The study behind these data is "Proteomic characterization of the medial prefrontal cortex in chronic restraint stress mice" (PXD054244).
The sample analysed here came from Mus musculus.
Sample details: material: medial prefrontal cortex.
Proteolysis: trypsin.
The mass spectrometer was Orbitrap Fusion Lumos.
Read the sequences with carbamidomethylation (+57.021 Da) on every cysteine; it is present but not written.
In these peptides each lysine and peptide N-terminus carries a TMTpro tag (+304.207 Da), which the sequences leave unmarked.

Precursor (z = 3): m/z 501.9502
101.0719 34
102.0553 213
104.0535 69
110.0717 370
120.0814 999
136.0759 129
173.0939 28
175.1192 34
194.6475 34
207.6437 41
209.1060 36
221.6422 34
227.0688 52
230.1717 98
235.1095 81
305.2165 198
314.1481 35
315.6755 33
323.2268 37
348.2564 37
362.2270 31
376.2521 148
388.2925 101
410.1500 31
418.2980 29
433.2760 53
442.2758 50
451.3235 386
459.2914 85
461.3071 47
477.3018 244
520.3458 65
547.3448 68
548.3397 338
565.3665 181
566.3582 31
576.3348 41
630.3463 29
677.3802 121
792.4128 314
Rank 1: ATAEDFNK - secure, 99%
Modified residues: only the fixed ones
Matched intensity: 67%
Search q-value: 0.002
Protein match: Engulfment and cell motility protein 2 (Elmo2, Q8BHL5)
Location: 477-484
Marked peaks: imm(F) at 120.0814 | y1 at 451.3235 | b3 at 548.3397 | b5 at 792.4128 | b2 at 477.3018 | imm(E) at 102.0553 | intact tag at 305.2165 | y2 at 565.3665 | b1 at 376.2521 | b4 at 677.3802 | b2-18 at 459.2914 | a3 at 520.3458 | a1 at 348.2564 | internal TA at 173.0939